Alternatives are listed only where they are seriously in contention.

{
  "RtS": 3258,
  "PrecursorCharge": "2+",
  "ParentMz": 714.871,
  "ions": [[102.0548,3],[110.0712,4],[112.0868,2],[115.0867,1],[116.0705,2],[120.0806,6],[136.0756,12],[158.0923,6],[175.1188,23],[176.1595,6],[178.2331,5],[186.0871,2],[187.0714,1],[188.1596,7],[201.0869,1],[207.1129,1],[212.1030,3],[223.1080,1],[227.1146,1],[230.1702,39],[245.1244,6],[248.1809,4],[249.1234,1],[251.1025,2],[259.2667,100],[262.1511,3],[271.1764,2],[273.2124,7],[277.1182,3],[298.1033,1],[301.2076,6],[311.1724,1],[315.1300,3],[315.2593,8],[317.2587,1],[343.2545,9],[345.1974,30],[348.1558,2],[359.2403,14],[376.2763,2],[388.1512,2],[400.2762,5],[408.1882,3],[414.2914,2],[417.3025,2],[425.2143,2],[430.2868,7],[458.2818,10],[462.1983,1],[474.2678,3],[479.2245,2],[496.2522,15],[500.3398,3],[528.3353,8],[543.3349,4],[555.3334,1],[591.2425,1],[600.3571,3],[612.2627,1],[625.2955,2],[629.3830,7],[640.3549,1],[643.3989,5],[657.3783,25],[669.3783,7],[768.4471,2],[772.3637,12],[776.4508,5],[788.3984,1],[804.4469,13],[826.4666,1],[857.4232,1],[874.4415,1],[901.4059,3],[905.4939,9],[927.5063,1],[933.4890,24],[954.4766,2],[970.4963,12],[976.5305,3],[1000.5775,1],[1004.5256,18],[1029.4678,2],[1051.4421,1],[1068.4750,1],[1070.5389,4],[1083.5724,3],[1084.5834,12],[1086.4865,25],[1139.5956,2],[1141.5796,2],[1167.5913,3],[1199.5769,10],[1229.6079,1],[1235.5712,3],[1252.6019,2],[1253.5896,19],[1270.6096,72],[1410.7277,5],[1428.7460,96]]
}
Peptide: [+229.1629]-LGQEFEAYSR
ID confidence: 0.99
Molecular formula: C61[13C]4H98N15[15N]O20
Monoisotopic mass: 1427.7248 Da
Explained intensity: 38%
Species: Bacillus subtilis
Observed mass: 1427.727 Da
Order not fixed by the main ion series: none
Ion assignments: [(175.1188, "y1"), (262.1511, "y2"), (425.2143, "y3"), (496.2522, "y4"), (625.2955, "y5"), (772.3637, "y6"), (901.4059, "y7"), (1029.4678, "y8"), (1086.4865, "y9"), (343.2545, "b1"), (400.2762, "b2"), (528.3353, "b3"), (657.3783, "b4"), (804.4469, "b5"), (933.4890, "b6"), (1004.5256, "b7"), (1167.5913, "b8"), (158.0923, "y1-NH3"), (245.1244, "y2-NH3"), (408.1882, "y3-NH3"), (479.2245, "y4-NH3"), (1068.4750, "y9-H2O"), (640.3549, "b4-NH3"), (315.2593, "a1"), (500.3398, "a3"), (629.3830, "a4"), (776.4508, "a5"), (905.4939, "a6"), (976.5305, "a7"), (1139.5956, "a8"), (315.1300, "internal GQE"), (348.1558, "internal FEA"), (462.1983, "internal GQEF"), (102.0548, "Imm-E"), (112.0868, "Imm-R-NH3"), (120.0806, "Imm-F"), (136.0756, "Imm-Y"), (230.1702, "whole tag")]

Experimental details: The sample comes from Bacillus subtilis PY79. Experimental condition: strain: PY79; material: mature spores; extract: high pH reversed-phase peptide fraction; fraction: 2. Enzyme used for proteolysis: trypsin. Spectra were acquired on Orbitrap Fusion.